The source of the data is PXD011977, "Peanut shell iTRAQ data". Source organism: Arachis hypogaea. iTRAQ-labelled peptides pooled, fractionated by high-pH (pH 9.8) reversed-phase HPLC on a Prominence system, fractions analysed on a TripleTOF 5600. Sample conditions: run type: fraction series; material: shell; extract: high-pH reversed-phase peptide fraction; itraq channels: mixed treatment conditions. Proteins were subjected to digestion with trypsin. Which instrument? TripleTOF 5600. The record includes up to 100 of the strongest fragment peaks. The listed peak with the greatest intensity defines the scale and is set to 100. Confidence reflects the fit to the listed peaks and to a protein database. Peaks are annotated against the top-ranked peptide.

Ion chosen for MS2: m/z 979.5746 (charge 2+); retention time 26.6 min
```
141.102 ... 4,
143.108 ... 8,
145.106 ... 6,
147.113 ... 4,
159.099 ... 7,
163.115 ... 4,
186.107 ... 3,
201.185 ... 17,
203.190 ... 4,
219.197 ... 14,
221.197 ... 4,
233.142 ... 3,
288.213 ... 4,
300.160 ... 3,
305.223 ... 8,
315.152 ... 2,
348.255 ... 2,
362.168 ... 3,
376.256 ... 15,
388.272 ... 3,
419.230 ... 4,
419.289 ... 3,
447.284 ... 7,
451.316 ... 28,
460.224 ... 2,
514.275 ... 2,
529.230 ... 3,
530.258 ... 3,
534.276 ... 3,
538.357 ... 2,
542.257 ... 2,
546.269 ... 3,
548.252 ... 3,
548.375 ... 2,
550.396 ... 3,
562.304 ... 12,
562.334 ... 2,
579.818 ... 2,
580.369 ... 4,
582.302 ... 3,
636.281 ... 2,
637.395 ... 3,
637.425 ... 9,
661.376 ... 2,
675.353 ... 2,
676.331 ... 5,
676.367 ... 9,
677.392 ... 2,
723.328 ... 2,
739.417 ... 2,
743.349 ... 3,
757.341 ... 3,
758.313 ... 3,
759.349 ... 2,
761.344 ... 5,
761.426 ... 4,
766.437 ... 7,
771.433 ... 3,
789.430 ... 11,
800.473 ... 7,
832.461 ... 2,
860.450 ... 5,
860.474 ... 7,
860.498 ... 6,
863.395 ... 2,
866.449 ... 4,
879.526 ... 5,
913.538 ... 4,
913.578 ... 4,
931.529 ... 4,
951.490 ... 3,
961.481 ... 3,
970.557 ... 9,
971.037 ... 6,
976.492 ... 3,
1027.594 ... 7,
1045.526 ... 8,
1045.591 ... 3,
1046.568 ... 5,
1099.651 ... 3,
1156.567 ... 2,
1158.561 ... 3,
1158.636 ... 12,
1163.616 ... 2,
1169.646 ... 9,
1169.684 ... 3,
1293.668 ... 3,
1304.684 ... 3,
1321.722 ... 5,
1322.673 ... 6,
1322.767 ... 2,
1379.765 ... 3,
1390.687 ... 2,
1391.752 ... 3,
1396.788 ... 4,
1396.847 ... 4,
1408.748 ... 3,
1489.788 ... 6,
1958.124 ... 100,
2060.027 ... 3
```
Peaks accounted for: y1 451.32 | y2 550.40 | y3 637.43 | y4 800.47 | y5 913.58 | y6 1027.59 | y8 1169.68 | y10 1396.79 | b1 376.26 | b2 447.28 | b3 562.30 | b4 676.37 | b5 789.43 | b6 860.47 | b7 931.53 | b9 1158.64 | b10 1321.72 | b11 1408.75 | y10-NH3 1379.77 | b5-H2O 771.43 | b10-NH3 1304.68 | b12-H2O 1489.79 | a1 348.26 | a2 419.29 | precursor-H2O 2+ 970.56 | precursor-NH3 2+ 971.04 | precursor 1958.12
Proposed peptide: [iTRAQ8plex]-AADNIAANLYSVK[iTRAQ8plex] (confidence 99%)
Theoretical neutral mass: 1957.1094 Da
Bonds covered: 12 of 12
Observed mass: 1957.135 Da